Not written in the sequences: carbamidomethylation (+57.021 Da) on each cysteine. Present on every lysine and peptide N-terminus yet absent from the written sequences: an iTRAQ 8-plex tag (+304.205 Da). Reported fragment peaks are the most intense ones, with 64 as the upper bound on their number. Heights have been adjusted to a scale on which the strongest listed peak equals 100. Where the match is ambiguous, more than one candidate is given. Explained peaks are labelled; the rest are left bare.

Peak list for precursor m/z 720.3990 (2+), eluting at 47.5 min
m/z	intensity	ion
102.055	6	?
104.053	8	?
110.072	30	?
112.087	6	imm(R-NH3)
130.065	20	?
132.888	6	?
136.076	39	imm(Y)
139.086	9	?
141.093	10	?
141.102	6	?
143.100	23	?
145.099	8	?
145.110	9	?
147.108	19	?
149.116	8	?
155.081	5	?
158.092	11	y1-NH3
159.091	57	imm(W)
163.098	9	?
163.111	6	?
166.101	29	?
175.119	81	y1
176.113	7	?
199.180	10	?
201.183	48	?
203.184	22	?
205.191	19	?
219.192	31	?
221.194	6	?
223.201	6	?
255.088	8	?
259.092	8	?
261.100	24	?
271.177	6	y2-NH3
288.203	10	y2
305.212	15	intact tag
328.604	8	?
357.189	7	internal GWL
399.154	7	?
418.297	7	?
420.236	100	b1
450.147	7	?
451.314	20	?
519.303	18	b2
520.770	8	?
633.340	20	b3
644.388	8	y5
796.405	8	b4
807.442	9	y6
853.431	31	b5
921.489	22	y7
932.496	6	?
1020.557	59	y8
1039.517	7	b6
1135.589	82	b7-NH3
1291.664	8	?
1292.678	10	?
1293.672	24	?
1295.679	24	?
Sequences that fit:
1) DVNYGWLIR, uncertain
2) DVNYGWIIR, uncertain

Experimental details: The protease here was trypsin. Mass spectrometer: Q Exactive.